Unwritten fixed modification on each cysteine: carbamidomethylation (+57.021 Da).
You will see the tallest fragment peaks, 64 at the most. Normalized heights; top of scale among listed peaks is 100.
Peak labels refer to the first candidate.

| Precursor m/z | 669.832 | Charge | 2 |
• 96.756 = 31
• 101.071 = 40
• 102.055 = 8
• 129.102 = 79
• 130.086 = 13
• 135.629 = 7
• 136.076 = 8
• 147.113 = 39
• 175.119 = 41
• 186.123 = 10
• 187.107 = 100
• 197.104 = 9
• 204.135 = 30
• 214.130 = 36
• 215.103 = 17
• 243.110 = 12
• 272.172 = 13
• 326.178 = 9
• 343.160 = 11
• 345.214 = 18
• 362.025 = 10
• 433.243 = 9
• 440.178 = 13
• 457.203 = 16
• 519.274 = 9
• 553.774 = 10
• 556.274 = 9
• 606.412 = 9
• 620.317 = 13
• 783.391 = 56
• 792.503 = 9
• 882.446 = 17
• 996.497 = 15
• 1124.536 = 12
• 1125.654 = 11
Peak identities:
| m/z | ion |
|---|---|
| 187.107 | a2 |
| 129.102 | y1-H2O |
| 783.391 | y7 |
| 101.071 | imm Q |
| 147.113 | y1 |
| 345.214 | y3 |
| 882.446 | y8 |
| 215.103 | b2 |
| 457.203 | b4 |
| 996.497 | y9 |
| 130.086 | y1-NH3 |
| 620.317 | y6 |
| 440.178 | b4-NH3 |
| 1124.536 | y10 |
| 243.110 | int. QN |
| 343.160 | b3 |
| 553.774 | y10-H2O^2 |
| 519.274 | y5 |
| 556.274 | b5 |
| 136.076 | imm Y |
Peptide call: DVQNVYTSSPTK (prob. 99%)
Mods: none
Explained intensity: 68%
Backbone bonds with an ion: 8 of 11
Neutral mass: 1337.649 Da
Residues whose order the peaks leave open: D1-V2, P10-T11

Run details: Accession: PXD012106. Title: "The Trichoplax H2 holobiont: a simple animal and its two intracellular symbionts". Sampled organism(s): Trichoplax sp. H2. Conditions of this sample: material: whole animals. Protease: trypsin. Instrument: Q Exactive; fragmentation: HCD.